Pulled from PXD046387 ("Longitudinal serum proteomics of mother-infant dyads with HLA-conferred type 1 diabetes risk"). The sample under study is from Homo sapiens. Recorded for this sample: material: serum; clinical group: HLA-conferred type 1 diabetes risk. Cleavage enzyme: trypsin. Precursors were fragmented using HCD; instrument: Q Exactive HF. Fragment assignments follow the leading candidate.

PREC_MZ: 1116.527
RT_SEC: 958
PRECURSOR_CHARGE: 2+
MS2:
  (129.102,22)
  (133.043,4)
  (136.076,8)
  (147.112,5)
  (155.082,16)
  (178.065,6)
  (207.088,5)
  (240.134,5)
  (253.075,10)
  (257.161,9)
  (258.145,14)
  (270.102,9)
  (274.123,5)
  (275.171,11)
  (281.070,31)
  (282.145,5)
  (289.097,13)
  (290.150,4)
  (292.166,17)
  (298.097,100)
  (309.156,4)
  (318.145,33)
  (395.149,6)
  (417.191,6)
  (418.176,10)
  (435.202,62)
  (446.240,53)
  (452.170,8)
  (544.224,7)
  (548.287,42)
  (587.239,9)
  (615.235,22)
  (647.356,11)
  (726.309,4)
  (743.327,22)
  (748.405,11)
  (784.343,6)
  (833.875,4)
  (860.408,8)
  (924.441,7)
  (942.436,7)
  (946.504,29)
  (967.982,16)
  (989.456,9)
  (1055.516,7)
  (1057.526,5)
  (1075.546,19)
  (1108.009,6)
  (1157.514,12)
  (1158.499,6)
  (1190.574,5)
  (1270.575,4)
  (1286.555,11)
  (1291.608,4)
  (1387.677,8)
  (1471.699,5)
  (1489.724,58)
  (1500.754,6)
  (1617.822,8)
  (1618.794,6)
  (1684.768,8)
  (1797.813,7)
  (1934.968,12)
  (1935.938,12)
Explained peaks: y1 at 147.11 | y2 at 275.17 | y3 at 435.20 | y4 at 548.29 | y5 at 647.36 | y6 at 748.41 | y8 at 946.50 | y9 at 1075.55 | y10 at 1190.57 | y11 at 1291.61 | y13 at 1489.72 | y14 at 1617.82 | y17 at 1934.97 | y17++ at 967.98 | b2 at 298.10 | b3 at 395.15 | b4 at 452.17 | b5 at 615.24 | b6 at 743.33 | b10 at 1157.51 | b11 at 1286.56 | b15 at 1684.77 | y1-H2O at 129.10 | y2-H2O at 257.16 | y2-NH3 at 258.15 | y3-H2O at 417.19 | y3-NH3 at 418.18 | y9-H2O at 1057.53 | y13-H2O at 1471.70 | b6-NH3 at 726.31 | b14-H2O++ at 784.34 | b15-H2O++ at 833.88 | a1 at 133.04 | a2 at 270.10 | a5 at 587.24 | parent-NH3++ at 1108.01 | int PG at 155.08 | int IC(cam) at 274.12 | int C(cam)Q at 289.10 | int YK at 292.17 | int PGY at 318.15 | int PGYK at 446.24 | int PTTDE at 544.22 | imm(Y) at 136.08
Possible peptides:
1) C(cam)HPGYKPTTDEPTTVIC(cam)QK (near certain)
Mods: carbamidomethylation on C1 and carbamidomethylation on C17
Intensity explained: 83%
Protein match: C4b-binding protein alpha chain (C4BPA, P04003)
Position in protein: 332-350
Organism: Homo sapiens
Order not shown by the fragments: C1-H2, P7-T8, P12-T13